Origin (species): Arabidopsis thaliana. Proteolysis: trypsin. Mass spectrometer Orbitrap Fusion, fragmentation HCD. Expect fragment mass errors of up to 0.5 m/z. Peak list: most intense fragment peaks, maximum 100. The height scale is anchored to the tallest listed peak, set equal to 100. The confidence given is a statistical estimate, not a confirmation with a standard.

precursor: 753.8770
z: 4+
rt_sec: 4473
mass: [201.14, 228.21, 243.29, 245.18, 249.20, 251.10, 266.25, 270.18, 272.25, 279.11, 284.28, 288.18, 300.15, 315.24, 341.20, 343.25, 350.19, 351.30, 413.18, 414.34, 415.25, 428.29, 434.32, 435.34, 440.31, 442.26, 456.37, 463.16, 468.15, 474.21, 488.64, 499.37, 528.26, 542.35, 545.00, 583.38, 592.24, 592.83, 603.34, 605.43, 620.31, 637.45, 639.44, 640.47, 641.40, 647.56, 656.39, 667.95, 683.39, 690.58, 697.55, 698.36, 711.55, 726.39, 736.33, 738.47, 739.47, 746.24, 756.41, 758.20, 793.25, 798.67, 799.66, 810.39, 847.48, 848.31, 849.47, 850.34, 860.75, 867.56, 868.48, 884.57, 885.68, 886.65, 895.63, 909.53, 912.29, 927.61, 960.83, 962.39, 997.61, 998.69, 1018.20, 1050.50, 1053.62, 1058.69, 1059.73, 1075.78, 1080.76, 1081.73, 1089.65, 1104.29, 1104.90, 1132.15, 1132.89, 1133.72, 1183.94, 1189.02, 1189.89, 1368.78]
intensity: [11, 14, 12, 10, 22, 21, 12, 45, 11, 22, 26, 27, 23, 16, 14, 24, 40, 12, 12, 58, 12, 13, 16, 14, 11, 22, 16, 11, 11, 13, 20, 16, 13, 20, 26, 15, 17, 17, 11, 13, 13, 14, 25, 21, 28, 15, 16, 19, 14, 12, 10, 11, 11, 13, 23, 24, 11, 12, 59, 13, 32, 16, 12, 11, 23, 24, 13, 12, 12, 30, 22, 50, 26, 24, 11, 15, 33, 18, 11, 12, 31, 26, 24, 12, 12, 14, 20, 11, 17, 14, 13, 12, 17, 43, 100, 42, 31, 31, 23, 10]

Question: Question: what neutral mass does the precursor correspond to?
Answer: The expression (m/z − 1.00728) × 4 evaluates to 3011.479 Da.

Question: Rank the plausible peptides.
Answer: SSIADYIGGDLVKPDIGQWLQDVEEHK
Estimated probability: 99%
Other candidates: -

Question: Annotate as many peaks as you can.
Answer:
266.25  y2-H2O
270.18  b3-H2O
284.28  y2
288.18  b3
413.18  y3
499.37  y8++
542.35  y4
637.45  b6
641.40  y5
738.47  y6-H2O
739.47  y6-H2O M+1
756.41  y6
884.57  y7
885.68  y7 M+1
997.61  y8
1132.15  y20++
1189.02  y21++
1368.78  y11

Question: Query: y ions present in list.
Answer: y2, y3, y4, y5, y6, y7, y8, y11, y20 and y21.